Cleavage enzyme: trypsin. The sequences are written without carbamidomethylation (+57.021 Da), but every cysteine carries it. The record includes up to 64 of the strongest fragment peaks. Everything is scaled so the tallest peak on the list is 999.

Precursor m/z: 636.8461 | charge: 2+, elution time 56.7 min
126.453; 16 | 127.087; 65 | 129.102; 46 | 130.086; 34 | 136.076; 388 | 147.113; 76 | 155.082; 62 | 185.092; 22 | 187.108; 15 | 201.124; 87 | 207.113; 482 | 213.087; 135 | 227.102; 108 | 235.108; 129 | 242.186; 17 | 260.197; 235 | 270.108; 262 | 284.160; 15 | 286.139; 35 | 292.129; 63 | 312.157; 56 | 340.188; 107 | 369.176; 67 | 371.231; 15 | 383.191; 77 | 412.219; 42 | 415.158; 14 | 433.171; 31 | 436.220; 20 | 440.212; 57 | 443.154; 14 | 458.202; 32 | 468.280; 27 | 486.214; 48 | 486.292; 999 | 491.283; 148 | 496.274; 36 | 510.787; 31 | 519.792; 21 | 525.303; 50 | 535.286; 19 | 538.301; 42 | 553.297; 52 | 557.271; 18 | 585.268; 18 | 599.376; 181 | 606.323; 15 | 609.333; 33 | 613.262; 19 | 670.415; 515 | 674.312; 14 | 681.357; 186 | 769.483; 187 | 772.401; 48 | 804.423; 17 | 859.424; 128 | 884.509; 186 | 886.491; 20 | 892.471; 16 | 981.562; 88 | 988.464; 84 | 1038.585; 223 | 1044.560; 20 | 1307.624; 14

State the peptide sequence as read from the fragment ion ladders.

The neutral mass calculated from the precursor m/z 636.8461 and charge 2+ is 1271.678 Da.

For the y series, read from the C-terminus and start from water plus a proton (19.018):
y1 147.113: +128.095 = K
y2 260.197: +113.084 = L/I
y4 486.292: +226.095 = a gap (could be E + P, in either order)
y5 599.376: +113.084 = L/I
y6 670.415: +71.039 = A
y7 769.483: +99.068 = V
y8 884.509: +115.026 = D
y9 981.562: +97.053 = P
y10 1038.585: +57.023 = G
From: last y ion; to: whole peptide (MH+); difference: 234.10 = a gap (could be A + Y, or F + S, or H + P, in either order)

Here is the b series, read from the N-terminus and starting from a proton (1.007):
b2 235.108: +234.101 = a gap (could be A + Y, or F + S, or H + P, in either order)
b3 292.129: +57.021 = G
b? 674.312: +382.183 = residues not identified by this step

Together the steps give [gap 234.101]GPDVAL[gap 226.095]LK, with each open stretch written as its mass. L stands for leucine or isoleucine, which have the same mass.

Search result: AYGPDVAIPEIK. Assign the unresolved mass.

The gap of 234.101 is AY, calculated 234.100.
The gap of 226.095 is PE, calculated 226.095.
Its calculated mass is 1271.676 Da, and the precursor gives 1271.678.

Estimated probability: 99%
Annotation: 486.292 -> y4, 670.415 -> y6, 207.113 -> a2, 136.076 -> imm. Y, 270.108 -> internal GPD, 260.197 -> y2, 1038.585 -> y10, 769.483 -> y7, 884.509 -> y8, 599.376 -> y5, 491.283 -> y9²⁺, 213.087 -> internal PD, 235.108 -> b2, 227.102 -> internal PE, 340.188 -> internal IPE, 981.562 -> y9, 383.191 -> internal PDVA, 147.113 -> y1, 369.176 -> internal GPDV, 127.087 -> internal GP-CO, 292.129 -> b3, 155.082 -> internal GP, 312.157 -> internal PDV, 129.102 -> y1-H2O, 496.274 -> internal PDVAI, 286.139 -> internal DVA, 130.086 -> y1-NH3, 433.171 -> internal YGPD, 510.787 -> y10-H2O²⁺, 468.280 -> y4-H2O, 185.092 -> internal PD-CO, 519.792 -> y10²⁺, 585.268 -> b6-H2O, 242.186 -> y2-H2O, 371.231 -> y3-H2O, 674.312 -> b7